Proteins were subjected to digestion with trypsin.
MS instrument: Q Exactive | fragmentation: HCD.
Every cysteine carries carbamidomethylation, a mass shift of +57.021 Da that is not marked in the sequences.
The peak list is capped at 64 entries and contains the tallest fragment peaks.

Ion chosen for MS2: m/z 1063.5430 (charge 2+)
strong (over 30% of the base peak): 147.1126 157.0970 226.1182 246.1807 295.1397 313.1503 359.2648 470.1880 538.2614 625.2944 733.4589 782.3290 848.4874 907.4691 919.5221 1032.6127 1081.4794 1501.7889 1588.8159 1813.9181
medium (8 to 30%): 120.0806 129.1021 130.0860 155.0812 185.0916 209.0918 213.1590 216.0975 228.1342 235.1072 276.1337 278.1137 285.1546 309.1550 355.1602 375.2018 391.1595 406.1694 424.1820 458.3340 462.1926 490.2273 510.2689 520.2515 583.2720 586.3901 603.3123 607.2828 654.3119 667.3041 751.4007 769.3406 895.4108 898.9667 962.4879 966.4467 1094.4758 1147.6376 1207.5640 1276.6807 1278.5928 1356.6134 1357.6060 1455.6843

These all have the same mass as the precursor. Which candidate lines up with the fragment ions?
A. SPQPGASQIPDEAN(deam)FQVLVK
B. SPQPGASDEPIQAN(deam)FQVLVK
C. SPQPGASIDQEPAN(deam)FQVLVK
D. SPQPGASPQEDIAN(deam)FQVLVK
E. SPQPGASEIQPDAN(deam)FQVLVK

The peptide is SPQPGASPQEDIAN(deam)FQVLVK (D). Matched b and y ion counts: 19 for A, 19 for B, 19 for C, 23 for D and 19 for E.

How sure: confident
Ions assigned: 907.4691 = y17++, 313.1503 = b3, 1501.7889 = y13, 733.4589 = y6, 226.1182 = int PQ, 848.4874 = y7, 295.1397 = b3-H2O, 919.5221 = y8, 538.2614 = b6, 359.2648 = y3, 246.1807 = y2, 147.1126 = y1, 1813.9181 = y17, 470.1880 = int PQED, 157.0970 = a2, 625.2944 = b7, 1588.8159 = y14, 1032.6127 = y9, 391.1595 = int N(deam)FQ, 458.3340 = y4, 1147.6376 = y10, 355.1602 = int PQE, 185.0916 = b2, 129.1021 = y1-H2O, 751.4007 = y13++, 1094.4758 = b11, 607.2828 = b7-H2O, 1276.6807 = y11, 586.3901 = y5, 1207.5640 = b12, 155.0812 = int PG, 120.0806 = imm F, 490.2273 = int N(deam)FQV, 130.0860 = y1-NH3, 898.9667 = y17-NH3++, 1278.5928 = b13, 520.2515 = b6-H2O, 216.0975 = int GAS, 285.1546 = a3, 962.4879 = y18-H2O++, 583.2720 = int PQEDI, 375.2018 = int FQV, 276.1337 = int FQ, 228.1342 = int QV, 510.2689 = a6, 654.3119 = int PQEDIA, 213.1590 = int VL